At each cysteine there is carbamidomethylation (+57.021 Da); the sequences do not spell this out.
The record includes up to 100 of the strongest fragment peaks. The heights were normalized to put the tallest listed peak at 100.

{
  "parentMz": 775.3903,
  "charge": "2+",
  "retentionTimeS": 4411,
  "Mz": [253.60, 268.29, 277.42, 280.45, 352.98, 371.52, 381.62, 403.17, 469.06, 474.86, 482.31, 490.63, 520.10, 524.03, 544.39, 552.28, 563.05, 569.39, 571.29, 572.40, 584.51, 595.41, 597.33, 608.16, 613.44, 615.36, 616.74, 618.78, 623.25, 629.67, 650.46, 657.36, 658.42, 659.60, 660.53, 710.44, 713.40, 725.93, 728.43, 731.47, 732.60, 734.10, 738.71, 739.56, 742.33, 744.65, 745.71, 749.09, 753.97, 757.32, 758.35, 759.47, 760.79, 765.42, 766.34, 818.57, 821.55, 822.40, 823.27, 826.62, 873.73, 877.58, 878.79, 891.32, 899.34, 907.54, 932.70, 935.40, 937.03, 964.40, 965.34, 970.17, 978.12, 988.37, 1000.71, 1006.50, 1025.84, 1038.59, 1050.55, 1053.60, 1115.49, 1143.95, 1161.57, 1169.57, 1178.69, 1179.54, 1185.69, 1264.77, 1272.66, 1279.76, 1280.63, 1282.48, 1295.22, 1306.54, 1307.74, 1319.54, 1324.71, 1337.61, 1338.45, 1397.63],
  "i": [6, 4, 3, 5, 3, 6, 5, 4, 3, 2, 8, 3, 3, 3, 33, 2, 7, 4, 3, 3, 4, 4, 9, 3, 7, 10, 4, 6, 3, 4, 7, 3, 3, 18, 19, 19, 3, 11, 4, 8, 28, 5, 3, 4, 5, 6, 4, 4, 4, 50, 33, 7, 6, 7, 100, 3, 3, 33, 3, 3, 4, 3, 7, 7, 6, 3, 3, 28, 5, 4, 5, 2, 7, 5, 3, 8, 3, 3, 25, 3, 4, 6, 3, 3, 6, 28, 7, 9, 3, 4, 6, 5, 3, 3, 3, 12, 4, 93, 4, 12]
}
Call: VLGTEDLYDYIDK[+6.0201] (99%)
PTMs: a heavy SILAC label on K13
Matched intensity: 53%
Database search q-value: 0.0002
Taxon: Mus musculus
Neutral mass: 1548.766 Da
Order not shown by the fragments: Y8-D9
Peak annotations:
- 268.29: y2
- 482.31: b5-H2O
- 544.39: y4
- 597.33: b6-H2O
- 615.36: b6
- 660.53: y11-H2O++
- 710.44: b7-H2O
- 725.93: y12++
- 728.43: b7
- 766.34: precursor-H2O++
- 822.40: y6
- 823.27: y6 isotope
- 935.40: y7
- 1006.50: b9
- 1050.55: y8
- 1161.57: y9-H2O
- 1169.57: b10
- 1179.54: y9
- 1264.77: b11-H2O
- 1280.63: y10
- 1319.54: y11-H2O
- 1337.61: y11
- 1338.45: y11 isotope
- 1397.63: b12

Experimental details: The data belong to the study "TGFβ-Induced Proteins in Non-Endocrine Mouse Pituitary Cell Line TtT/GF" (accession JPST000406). The sample originates from Mus musculus. Sample details: strain: TtT/GF; material: cultured cells; silac mix: vehicle (light) and SB431542 TGFβ receptor I inhibitor (heavy); fraction: fraction 2. Digest: trypsin. Data were collected on LTQ Orbitrap. Fragment masses are of low resolution, good to about 0.5 m/z.